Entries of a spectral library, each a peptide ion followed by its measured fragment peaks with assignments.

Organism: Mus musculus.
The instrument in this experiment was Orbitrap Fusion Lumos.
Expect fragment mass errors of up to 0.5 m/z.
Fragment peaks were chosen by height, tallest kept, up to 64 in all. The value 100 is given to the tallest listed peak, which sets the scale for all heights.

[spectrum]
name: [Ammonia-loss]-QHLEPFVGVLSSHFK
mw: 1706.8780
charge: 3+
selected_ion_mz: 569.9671
# mz	Int.	annotation
120.2	14	imm F
129.1	22	y1-H2O
159.1	14
175.1	18
183.1	27
185.2	13
200.1	34
201.2	17
211.2	11
213.1	10
217.1	16
221.2	15	a2
225.2	13
229.2	14
245.2	10
249.2	46	b2
270.2	9
285.1	11
294.2	15	y2
312.1	16
328.1	14
340.2	12
341.2	10
354.2	11
357.2	13
358.1	21
362.2	38	b3
363.1	12	b3 M+1
372.1	10
399.3	10
404.3	18
409.2	10
431.2	17	y3
459.3	10
463.3	13
483.4	11
488.4	20
491.2	100	b4
492.2	26	b4 M+1
500.3	10	y4-H2O
506.2	10
518.1	14	y4
534.4	10
535.3	10
552.2	11
553.3	13
588.3	28	b5
589.2	12	b5 M+1
605.3	32	y5
606.3	13	y5 M+1
632.3	10
707.3	15
708.3	14
718.4	32	y6
719.4	15	y6 M+1
725.3	16
726.3	11
735.4	26	b6
736.3	12	b6 M+1
838.5	22
874.5	19	y8
875.5	13	y8 M+1
891.3	11	b8
975.5	12
Est. probability: 99%

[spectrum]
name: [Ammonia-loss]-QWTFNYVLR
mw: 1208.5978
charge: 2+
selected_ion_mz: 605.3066
# mz	Int.	annotation
120.2	18
129.1	18
130.1	100
136.0	32	imm Y
175.1	52	y1
176.0	14
185.1	28
187.2	15
188.1	26
201.1	28
213.1	70
221.2	46
223.2	16
230.2	33
231.2	14
235.2	16
240.1	16
244.2	16
250.0	15
263.1	27
270.1	30	a2
271.2	31
272.3	15
280.1	19	b2-H2O
288.2	37	y2
298.2	51	b2
303.1	19
313.4	15
331.0	30
345.2	15
348.1	14
350.9	14
353.0	17
363.3	20
370.9	31
373.2	15
376.1	21
377.2	18
381.1	23	b3-H2O
382.2	15
387.2	40	y3
392.9	25
394.0	14
399.2	25	b3
410.9	28
416.2	17
418.1	14
452.3	13
464.2	16
507.0	14
508.0	14
516.7	19
533.2	25
550.3	65	y4
551.4	23	y4 M+1
587.1	28
588.1	16
647.3	22
664.3	86	y5
665.3	28	y5 M+1
794.5	13	y6-NH3
811.4	42	y6
812.5	16	y6 M+1
912.4	17	y7
Est. probability: 99%